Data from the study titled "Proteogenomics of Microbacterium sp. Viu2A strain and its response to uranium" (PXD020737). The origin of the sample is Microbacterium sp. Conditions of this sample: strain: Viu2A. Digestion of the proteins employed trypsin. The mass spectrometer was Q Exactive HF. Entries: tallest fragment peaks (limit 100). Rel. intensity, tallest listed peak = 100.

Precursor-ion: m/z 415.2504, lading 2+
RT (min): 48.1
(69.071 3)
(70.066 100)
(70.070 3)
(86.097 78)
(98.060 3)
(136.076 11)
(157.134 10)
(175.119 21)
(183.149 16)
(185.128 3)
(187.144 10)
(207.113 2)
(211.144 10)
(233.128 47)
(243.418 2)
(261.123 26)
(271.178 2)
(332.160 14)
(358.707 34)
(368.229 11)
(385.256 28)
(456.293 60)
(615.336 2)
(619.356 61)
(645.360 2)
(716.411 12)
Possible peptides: {"IPYAPIR": "very strong"}
PTMs: none | Precursor error: +0.6 ppm | Intensity explained: 93% | Cleavages seen: 5 of 6 | Order taken from the database: P5-I6
Annotation: 70.066: immonium P; 86.097: immonium L/I; 136.076: immonium Y; 175.119: y_1; 183.149: a_2; 211.144: b_2; 233.128: PY-CO internal; 261.123: PY internal; 271.178: y_2-NH3; 332.160: PYA internal; 358.707: y_6^2+; 368.229: y_3-NH3; 385.256: y_3; 456.293: y_4; 619.356: y_5; 716.411: y_6